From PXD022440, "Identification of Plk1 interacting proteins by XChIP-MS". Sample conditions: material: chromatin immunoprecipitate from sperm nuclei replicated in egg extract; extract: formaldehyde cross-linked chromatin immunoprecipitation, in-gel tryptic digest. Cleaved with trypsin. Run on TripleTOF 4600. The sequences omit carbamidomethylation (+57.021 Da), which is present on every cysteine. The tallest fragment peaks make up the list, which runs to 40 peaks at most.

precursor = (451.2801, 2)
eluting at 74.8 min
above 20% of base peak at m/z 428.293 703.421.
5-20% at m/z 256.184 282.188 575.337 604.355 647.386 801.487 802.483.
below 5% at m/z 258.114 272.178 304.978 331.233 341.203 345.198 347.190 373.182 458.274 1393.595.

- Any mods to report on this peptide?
  None to report.

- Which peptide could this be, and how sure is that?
  VVGAFPIAK
Chance of being right: 0.99

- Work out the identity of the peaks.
  331.233 = y3 | 428.293 = y4 | 703.421 = y7 | 802.483 = y8

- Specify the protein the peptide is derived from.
  Optic atrophy 3 protein homolog (opa3, Q641S2), residues 2 to 10 (shared; other genes: 2).

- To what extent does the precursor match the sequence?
  Since the calculated m/z is 451.2789, the error works out to +2.6 ppm.

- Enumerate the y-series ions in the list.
  y3, y4, y7 and y8.

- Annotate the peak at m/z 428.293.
  The peak at m/z 428.293 is y4: the last 4 residues (PIAK), charge 1+.